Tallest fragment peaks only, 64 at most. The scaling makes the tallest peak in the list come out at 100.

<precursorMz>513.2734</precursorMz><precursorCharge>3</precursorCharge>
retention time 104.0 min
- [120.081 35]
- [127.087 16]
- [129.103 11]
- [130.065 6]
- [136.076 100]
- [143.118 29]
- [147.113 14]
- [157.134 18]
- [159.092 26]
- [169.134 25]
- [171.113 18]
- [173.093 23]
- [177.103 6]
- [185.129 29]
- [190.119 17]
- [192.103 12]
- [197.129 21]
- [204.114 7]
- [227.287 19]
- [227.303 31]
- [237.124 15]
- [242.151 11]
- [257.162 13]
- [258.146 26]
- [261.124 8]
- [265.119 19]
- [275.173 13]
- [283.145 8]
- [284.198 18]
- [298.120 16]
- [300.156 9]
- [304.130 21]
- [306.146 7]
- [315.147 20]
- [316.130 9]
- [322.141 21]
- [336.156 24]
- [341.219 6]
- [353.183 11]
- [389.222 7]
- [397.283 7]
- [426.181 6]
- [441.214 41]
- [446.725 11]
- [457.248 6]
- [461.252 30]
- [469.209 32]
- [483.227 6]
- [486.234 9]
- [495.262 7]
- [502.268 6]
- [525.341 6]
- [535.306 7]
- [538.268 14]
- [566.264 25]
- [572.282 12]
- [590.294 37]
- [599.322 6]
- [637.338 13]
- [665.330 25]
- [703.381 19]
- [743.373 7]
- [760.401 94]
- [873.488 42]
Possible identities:
1. YTGFPVLGIEWQK (99%)
Mods: none
Chemical formula: C75H108N16O19
Monoisotopic mass: 1536.7977 Da
Precursor error: +0.5 ppm
Intensity explained: 74%
Bond coverage: 11 of 12
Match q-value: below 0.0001
Order taken from the database: Y1-T2
Peaks accounted for: [(120.081, "imm. F"), (129.103, "y1-H2O"), (136.076, "imm. Y"), (143.118, "internal-LG-CO"), (147.113, "y1"), (159.092, "imm. W"), (169.134, "internal-PV-CO"), (171.113, "internal-LG"), (197.129, "internal-PV"), (237.124, "a2"), (257.162, "y2-H2O"), (258.146, "y2-NH3"), (265.119, "b2"), (275.173, "y2"), (284.198, "internal-LGI"), (298.120, "internal-EW-H2O"), (300.156, "internal-GIE"), (304.130, "b3-H2O"), (306.146, "internal-TGF"), (315.147, "internal-WQ"), (316.130, "internal-EW"), (322.141, "b3"), (441.214, "a4"), (461.252, "y3"), (469.209, "b4"), (486.234, "internal-GIEW"), (535.306, "y9²⁺"), (538.268, "a5"), (566.264, "b5"), (572.282, "y4-H2O"), (590.294, "y4"), (637.338, "a6"), (665.330, "b6"), (703.381, "y5"), (743.373, "y6-NH3"), (760.401, "y6"), (873.488, "y7")]

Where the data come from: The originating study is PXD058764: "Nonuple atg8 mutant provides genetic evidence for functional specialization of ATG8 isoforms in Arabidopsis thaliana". The sample originates from Arabidopsis thaliana. The study tests whether the nine ATG8 isoforms of Arabidopsis thaliana have specialised functions, using a nonuple atg8 mutant complemented with single isoforms. Proximity labelling proteomics (TurboID fused to ATG8A or ATG8H, with TurboID alone as control) in seedlings under nitrogen starvation or control medium identifies isoform-specific interactors. Sample details: strain: Col-0; material: seedlings, 7-day-old; extract: streptavidin pull-down of biotinylated proteins, on-bead trypsin digest. Protein digestion was performed with trypsin. Setup: Orbitrap Exploris 480, HCD.